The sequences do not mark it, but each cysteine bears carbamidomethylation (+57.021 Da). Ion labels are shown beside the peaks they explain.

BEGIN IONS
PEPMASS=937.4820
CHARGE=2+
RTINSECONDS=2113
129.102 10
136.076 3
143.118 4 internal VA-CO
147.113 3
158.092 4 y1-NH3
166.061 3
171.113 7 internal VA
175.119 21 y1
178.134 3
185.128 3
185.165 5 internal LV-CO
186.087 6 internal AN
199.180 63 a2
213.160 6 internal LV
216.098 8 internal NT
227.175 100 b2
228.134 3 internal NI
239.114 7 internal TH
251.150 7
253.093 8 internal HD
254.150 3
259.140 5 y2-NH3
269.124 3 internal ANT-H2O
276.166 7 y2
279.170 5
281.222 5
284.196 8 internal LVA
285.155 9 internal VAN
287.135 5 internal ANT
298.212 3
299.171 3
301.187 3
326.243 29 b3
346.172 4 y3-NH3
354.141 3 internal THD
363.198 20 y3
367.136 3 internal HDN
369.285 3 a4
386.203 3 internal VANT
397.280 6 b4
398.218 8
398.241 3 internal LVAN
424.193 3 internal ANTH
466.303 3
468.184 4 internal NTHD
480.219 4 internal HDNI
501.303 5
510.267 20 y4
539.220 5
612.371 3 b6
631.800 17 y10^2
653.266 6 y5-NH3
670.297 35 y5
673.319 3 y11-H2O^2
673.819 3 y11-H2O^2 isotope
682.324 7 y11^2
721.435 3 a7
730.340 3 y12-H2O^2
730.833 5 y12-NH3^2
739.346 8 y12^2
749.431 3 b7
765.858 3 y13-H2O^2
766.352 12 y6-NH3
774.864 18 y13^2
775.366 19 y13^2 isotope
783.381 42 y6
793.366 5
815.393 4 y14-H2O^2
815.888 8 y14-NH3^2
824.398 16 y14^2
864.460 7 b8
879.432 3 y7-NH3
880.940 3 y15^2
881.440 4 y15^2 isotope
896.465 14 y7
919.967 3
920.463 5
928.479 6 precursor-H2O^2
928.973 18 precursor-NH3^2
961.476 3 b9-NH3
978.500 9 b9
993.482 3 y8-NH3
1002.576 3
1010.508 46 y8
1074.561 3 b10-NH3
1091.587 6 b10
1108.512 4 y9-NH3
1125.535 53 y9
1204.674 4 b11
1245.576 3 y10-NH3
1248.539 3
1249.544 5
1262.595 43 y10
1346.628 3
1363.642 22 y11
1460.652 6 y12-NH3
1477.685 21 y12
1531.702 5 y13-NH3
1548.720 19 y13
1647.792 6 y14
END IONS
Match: LLVANTHDNILCFSTR - 99%
Modified residues: only the fixed ones
Mass error: -1.2 ppm
Intensity explained: 90%
Backbone bonds with an ion: 15 of 15
Source protein: DNA gyrase subunit A (gyrA, B6EN41)
Location: 586-601
Neutral mass: 1872.949 Da
Order not shown by the fragments: none

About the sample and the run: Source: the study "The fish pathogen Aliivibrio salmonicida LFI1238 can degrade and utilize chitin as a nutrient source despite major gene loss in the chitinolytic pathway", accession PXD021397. Taxon: Aliivibrio salmonicida LFI1238. Sample details: strain: LFI1238; medium: minimal medium with 1% beta-chitin as sole carbon source; time: mid-exponential phase. Peptides were generated by digestion with trypsin. The spectra come from Q Exactive, and fragmentation was by HCD.